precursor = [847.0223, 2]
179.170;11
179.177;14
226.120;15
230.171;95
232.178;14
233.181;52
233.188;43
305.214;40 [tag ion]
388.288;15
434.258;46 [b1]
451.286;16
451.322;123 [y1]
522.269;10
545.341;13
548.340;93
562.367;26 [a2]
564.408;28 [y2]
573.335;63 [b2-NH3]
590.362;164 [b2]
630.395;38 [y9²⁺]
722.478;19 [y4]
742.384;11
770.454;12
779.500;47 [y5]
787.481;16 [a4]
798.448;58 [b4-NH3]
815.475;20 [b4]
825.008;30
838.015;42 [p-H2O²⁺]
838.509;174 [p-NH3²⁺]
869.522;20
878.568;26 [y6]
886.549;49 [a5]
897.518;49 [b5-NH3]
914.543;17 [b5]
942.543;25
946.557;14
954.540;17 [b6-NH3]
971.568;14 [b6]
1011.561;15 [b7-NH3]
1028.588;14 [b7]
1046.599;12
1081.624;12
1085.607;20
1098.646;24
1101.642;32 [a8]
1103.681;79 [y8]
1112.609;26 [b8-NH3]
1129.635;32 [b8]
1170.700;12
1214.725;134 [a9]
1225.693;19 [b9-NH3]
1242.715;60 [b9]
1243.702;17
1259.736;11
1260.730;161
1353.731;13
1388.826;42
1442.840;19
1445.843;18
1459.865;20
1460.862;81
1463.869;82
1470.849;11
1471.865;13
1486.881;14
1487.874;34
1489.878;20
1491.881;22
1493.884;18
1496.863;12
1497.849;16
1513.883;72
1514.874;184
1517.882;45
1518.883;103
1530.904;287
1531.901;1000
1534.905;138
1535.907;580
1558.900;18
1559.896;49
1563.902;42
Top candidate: (+304.21)-ERPQVGGTIK(+304.21)
Estimated confidence: 99%
Monoisotopic mass: 1692.0179 Da
Precursor error: +7.1 ppm
Cleavages seen: 8 of 9
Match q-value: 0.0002
Source protein: Cytochrome b-245 light chain (Cyba, Q61462)
Protein positions: 140-149
Species: Mus musculus

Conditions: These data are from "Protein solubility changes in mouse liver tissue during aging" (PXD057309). Taxonomy: Mus musculus. The study examines how protein solubility changes in mouse liver with age, profiling soluble and insoluble (insolubilome) protein fractions. Liver tissue fractions from mice of different ages were TMT 18-plex labelled, pooled and fractionated, so each run holds all conditions. The sample: run type: fraction series; material: liver; fraction: 40. The enzyme used for digestion was trypsin. The mass spectrometer used was Orbitrap Exploris 480, with HCD as the fragmentation method.